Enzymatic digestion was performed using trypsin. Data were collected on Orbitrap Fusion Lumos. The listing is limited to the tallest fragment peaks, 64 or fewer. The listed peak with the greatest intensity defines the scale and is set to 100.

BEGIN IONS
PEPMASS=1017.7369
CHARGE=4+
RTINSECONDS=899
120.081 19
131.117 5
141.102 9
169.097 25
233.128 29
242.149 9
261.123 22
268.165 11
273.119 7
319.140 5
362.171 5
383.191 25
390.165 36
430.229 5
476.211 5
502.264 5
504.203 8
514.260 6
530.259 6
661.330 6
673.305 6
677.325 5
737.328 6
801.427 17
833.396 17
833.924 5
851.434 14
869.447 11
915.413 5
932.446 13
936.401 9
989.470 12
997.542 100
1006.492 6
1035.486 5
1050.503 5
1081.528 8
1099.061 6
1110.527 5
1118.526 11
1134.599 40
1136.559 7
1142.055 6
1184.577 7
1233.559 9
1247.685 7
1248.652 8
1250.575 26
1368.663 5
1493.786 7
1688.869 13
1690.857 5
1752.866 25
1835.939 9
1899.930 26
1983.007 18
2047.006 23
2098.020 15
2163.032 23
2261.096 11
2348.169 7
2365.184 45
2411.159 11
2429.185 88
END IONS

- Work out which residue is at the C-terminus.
  K = lysine.

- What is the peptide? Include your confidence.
  LQSGQFGDVGFNPYEPAVDFFSGDVM[+15.9949]IHPVTNRPADK 99%

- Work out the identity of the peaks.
  430.23: y(4) | 801.43: y(7) | 997.54: y(9) | 1134.60: y(10) | 1247.69: y(11) | 1493.79: y(13) | 1752.87: y(16) | 1899.93: y(17) | 2047.01: y(18) | 1081.53: y(19)(2+) | 2261.10: y(20) | 2429.19: y(22) | 242.15: b(2) | 514.26: b(5) | 661.33: b(6) | 932.45: b(9) | 989.47: b(10) | 1250.58: b(12) | 1688.87: y(16)-CH4SO | 1835.94: y(17)-CH4SO | 1983.01: y(18)-CH4SO | 2098.02: y(19)-CH4SO | 2365.18: y(22)-CH4SO | 2411.16: y(22)-H2O | 915.41: b(9)-NH3 | 1118.53: b(11)-H2O | 1233.56: b(12)-NH3 | 141.10: internal PA-CO | 169.10: internal PA | 233.13: internal PY-CO | 261.12: internal PY | 268.17: internal PAV | 273.12: internal QSG | 319.14: internal GFN | 362.17: internal VDF | 383.19: internal PAVD | 390.17: internal PYE | 530.26: internal PAVDF | 677.33: internal PAVDFF | 120.08: imm. F

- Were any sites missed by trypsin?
  Missed cleavages: none.